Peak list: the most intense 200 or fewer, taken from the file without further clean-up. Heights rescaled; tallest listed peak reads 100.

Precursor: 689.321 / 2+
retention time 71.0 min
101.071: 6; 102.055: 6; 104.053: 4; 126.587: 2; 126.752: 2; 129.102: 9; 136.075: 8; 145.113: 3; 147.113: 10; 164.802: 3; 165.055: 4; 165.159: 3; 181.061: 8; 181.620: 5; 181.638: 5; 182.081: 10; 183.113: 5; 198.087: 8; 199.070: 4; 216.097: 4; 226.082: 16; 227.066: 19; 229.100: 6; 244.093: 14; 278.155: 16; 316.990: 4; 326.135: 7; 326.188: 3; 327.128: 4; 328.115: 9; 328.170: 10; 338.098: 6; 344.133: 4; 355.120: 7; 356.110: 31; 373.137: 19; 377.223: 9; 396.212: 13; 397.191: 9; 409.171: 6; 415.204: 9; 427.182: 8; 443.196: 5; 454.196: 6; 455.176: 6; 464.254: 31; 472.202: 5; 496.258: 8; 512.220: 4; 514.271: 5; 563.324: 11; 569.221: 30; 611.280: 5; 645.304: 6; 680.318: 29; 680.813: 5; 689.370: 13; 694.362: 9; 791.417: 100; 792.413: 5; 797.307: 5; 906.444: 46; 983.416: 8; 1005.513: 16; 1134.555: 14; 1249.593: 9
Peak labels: 147.11: y1+ +K | 278.16: y2+ +M | 377.22: y3+ +V | 464.25: y4+ +S | 563.32: y5+ +V | 694.36: y6+ +M | 791.42: y7+ +P | 396.21: y7++ | 906.44: y8+ +D | 1005.51: y9+ +V | 1134.56: y10+ +E | 1249.59: y11+ +D | 244.09: b2+ +QD | 373.14: b3+ +E | 472.20: b4+ +V | 129.10: y1-H2O+ | 226.08: b2-H2O+ | 227.07: b2-NH3+ | 356.11: b3-NH3+ | 454.20: b4-H2O+ | 455.18: b4-NH3+ | 569.22: b5-H2O+ | 797.31: b7-H2O+ | 983.42: b9-H2O+ | 101.07: a1+ | 216.10: a2+ | 680.32: prec-H2O++ | 229.10: int. PM | 328.17: int. PMV | 415.20: int. PMVS | 443.20: int. VDPM | 514.27: int. PMVSV | 102.06: Imm-E | 104.05: Imm-M | 792.41: y7+ isotope
Proposed sequence: QDEVDPMVSVMK
ID confidence: 99%
PTMs: none; Formula: C57H96N14O21S2; Calculated mass: 1376.6316 Da; Bond coverage: 11 of 11; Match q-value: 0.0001; Termini: one end was not made by the enzyme

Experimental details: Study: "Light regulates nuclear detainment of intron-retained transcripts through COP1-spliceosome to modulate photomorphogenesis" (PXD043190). This sample is of Arabidopsis thaliana origin. The sample: genotype: DCS1 overexpression (YFP tag); treatment: immunoprecipitation bait DCS1 (YFP tag). Enzymatic digestion was performed using trypsin. Spectra were acquired by HCD fragmentation; the instrument was Orbitrap Fusion.